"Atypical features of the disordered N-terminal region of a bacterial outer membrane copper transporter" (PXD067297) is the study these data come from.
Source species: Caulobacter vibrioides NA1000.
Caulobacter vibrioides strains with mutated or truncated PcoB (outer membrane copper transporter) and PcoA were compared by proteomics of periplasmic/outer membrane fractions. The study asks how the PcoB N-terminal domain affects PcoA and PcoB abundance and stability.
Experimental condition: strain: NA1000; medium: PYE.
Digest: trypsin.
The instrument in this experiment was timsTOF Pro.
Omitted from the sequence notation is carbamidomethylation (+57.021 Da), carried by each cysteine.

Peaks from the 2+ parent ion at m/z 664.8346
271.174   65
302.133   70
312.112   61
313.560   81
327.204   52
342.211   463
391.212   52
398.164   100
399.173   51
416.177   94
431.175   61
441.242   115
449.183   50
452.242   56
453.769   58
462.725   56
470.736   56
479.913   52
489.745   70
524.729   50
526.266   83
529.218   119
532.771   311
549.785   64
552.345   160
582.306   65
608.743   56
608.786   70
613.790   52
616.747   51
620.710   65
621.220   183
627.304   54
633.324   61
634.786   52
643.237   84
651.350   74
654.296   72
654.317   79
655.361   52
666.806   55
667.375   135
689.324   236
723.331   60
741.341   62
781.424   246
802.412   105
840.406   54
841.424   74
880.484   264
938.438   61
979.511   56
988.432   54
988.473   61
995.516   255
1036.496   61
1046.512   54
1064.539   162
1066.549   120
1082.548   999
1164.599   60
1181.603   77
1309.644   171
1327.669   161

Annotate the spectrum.
- 449.183: y4
- 271.174: b3
- 342.211: b4
- 552.345: b6
- 667.375: b7
- 781.424: b8
- 391.212: b8^2+
- 880.484: b9
- 995.516: b10
- 1082.548: b11
- 1181.603: b12
- 431.175: y4-H2O
- 489.745: b10-NH3^2+
- 1064.539: b11-H2O
- 532.771: b11-H2O^2+
- 1164.599: b12-NH3
- 582.306: b12-H2O^2+
- 302.133: int VDS
- 416.177: int NVDS

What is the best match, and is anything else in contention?
KAAAPLDNVDSVE [99%]

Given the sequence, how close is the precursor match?
The error is -5.5 ppm, given a calculated m/z of 664.8383.